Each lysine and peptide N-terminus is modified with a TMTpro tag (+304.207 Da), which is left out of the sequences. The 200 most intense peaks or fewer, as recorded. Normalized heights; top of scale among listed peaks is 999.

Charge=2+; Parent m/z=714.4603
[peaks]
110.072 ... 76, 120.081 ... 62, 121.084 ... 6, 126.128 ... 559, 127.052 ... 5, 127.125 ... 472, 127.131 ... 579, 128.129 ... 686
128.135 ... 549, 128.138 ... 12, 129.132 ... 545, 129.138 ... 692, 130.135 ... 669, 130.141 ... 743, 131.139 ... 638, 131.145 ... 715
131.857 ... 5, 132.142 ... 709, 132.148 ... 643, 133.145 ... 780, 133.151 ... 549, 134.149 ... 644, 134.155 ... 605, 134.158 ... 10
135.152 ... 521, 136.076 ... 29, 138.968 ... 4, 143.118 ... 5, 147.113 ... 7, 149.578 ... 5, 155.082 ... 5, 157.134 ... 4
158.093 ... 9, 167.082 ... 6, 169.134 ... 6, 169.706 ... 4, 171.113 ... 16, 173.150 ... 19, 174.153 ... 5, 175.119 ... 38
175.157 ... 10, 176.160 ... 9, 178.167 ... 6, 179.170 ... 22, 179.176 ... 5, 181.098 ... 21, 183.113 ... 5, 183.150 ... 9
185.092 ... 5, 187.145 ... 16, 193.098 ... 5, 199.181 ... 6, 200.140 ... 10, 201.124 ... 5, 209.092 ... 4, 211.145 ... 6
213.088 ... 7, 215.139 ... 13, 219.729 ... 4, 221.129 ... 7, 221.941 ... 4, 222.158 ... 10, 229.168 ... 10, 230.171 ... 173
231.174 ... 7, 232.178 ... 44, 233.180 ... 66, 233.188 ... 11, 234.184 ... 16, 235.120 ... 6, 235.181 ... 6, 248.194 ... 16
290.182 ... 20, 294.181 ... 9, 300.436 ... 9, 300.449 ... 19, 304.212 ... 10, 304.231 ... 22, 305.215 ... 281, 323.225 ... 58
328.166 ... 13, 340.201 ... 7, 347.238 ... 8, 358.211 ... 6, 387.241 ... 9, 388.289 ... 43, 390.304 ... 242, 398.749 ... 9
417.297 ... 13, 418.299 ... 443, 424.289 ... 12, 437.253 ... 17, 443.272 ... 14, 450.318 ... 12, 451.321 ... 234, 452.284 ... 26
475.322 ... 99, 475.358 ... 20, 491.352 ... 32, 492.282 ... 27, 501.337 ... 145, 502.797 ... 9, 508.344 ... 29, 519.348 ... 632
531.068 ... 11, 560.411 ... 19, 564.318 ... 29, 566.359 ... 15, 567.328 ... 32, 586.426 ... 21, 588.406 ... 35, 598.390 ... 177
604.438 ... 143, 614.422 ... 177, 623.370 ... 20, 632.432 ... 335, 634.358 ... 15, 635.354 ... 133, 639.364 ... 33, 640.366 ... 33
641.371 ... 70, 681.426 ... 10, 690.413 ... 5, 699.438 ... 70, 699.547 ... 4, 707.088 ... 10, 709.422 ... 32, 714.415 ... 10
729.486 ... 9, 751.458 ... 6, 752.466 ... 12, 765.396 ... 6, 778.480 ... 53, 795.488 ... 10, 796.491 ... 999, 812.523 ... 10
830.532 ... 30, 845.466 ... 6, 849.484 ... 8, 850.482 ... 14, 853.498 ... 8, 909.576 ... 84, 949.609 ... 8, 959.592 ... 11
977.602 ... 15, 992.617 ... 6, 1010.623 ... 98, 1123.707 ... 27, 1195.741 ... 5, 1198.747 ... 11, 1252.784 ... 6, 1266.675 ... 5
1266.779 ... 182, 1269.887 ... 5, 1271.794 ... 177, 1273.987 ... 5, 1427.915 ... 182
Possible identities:
1. ITIPTFK (99%)
Modified residues: only the fixed ones
Elemental formula: C56[13C]14H116N10[15N]4O16
Calculated monoisotopic mass: 1426.9045 Da
Precursor mass error: +1.1 ppm
Cleavages seen: 6 of 6
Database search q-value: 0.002
Order not shown by the fragments: none
Interpreted peaks: 451.32 -> y_1; 598.39 -> y_2; 699.44 -> y_3; 796.49 -> y_4; 398.75 -> y_4^2+; 909.58 -> y_5; 1010.62 -> y_6; 418.30 -> b_1; 519.35 -> b_2; 632.43 -> b_3; 729.49 -> b_4; 830.53 -> b_5; 977.60 -> b_6; 681.43 -> y_3-H2O; 778.48 -> y_4-H2O; 992.62 -> y_6-H2O; 501.34 -> b_2-H2O; 614.42 -> b_3-H2O; 812.52 -> b_5-H2O; 959.59 -> b_6-H2O; 390.30 -> a_1; 491.35 -> a_2; 604.44 -> a_3; 949.61 -> a_6; 1427.92 -> p; 183.15 -> int IP-CO; 187.15 -> int TI-CO; 211.15 -> int IP; 215.14 -> int TI; 120.08 -> Imm-F; 305.22 -> tag ion; 126.13 -> tag reporter; 127.13 -> tag reporter; 127.13 -> tag reporter; 128.13 -> tag reporter; 128.14 -> tag reporter; 128.14 -> tag reporter; 129.13 -> tag reporter; 129.14 -> tag reporter; 130.14 -> tag reporter; 130.14 -> tag reporter; 131.14 -> tag reporter; 131.15 -> tag reporter; 132.14 -> tag reporter; 132.15 -> tag reporter; 133.15 -> tag reporter; 133.15 -> tag reporter; 134.15 -> tag reporter; 134.16 -> tag reporter; 134.16 -> tag reporter; 135.15 -> tag reporter; 121.08 -> Imm-F M+1

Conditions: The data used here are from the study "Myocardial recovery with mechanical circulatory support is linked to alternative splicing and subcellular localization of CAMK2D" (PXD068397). Derived from Homo sapiens. enzyme=trypsin. Measurements were performed with Q Exactive HF-X as the instrument. Fragments with a clear isotope pattern were recalculated as singly charged ions.